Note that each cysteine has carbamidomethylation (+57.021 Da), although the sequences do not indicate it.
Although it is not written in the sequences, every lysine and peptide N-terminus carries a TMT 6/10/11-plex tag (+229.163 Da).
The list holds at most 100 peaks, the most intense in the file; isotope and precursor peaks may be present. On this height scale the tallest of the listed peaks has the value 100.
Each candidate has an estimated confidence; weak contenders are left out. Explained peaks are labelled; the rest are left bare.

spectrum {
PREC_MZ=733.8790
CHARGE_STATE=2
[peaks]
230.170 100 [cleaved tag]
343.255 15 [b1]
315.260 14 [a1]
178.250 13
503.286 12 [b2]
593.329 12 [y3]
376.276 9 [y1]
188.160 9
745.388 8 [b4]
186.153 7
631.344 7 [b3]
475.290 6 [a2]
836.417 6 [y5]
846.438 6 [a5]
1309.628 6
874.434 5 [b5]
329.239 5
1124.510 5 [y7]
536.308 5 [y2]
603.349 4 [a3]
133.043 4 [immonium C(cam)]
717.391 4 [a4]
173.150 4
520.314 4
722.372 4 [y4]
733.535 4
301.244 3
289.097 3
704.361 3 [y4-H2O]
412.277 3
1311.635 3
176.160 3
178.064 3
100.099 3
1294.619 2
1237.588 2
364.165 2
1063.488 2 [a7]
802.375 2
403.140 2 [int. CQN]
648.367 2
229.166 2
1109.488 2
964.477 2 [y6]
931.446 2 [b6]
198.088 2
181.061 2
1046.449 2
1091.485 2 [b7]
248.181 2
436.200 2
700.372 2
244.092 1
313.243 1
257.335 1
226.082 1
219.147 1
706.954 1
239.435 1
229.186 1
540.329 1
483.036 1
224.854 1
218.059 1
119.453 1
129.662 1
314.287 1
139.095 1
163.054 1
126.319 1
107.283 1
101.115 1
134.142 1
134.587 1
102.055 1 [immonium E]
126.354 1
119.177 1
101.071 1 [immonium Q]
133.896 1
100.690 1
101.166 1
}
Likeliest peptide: LCQNEGCK
How sure: almost certain
Formula: C54[13C]8H105N15[15N]2O19S2
Calculated mass: 1465.7423 Da
Mass error: +0.8 ppm
Share of listed intensity explained: 66%
Backbone bonds with an ion: 7 of 7
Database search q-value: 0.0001
Organism: Homo sapiens
Observed mass: 1465.743 Da
Order not fixed by the main ion series: none

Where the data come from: The biological material was derived from Homo sapiens. Conditions of this sample: material: secretome (cell culture supernatant). Peptides were produced with trypsin as the protease. Measurements were performed with Q Exactive as the instrument.